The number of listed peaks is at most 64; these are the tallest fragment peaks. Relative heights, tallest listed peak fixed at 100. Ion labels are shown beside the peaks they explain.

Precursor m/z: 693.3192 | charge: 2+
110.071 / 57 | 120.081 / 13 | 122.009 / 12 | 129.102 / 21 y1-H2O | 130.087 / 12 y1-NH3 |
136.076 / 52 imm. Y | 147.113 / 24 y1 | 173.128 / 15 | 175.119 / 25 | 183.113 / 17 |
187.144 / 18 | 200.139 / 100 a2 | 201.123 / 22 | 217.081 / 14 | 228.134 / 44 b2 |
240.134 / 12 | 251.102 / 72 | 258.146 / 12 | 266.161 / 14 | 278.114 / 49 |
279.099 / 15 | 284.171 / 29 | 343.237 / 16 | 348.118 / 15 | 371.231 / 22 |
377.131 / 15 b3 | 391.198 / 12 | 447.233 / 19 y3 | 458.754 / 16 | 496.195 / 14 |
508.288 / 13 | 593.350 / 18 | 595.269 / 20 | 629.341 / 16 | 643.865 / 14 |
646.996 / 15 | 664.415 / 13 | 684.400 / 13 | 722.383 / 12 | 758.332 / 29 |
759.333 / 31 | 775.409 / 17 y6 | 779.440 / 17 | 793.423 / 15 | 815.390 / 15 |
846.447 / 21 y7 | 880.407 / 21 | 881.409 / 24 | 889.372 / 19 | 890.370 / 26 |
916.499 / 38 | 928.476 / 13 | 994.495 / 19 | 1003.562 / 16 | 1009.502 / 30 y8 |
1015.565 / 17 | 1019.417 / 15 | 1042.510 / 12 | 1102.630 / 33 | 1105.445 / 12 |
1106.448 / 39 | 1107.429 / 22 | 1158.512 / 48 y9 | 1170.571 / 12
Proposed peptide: NLC[Methylthio]YANTINWK
Estimated confidence: very strong
PTMs: methylthio (MMTS) blocking on C3
Calculated mass: 1384.6268 Da
Precursor mass error: -2.1 ppm
Intensity explained: 27%
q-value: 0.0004
Protein's organism: Rattus norvegicus
Precursor neutral mass: 1384.624 Da
Order not fixed by the main ion series: N1-L2, N6-I8, N9-W10
Likely co-fragmented peptide: DYSEMYVTC[Methylthio]AR (2+), giving y1 at 175.119, b2 at 279.099, y5 at 595.269, y6 at 758.332, y7 at 889.372, y9 at 1105.445

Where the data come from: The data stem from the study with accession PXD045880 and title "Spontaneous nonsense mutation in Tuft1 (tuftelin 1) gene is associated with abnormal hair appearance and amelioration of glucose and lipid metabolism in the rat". Sample source (organism): Rattus norvegicus. Conditions of this sample: strain: BXH6 recombinant inbred; material: liver; genotype: wild type. The proteins underwent trypsin digestion. Fragmentation by HCD; spectra measured on Orbitrap Exploris 480.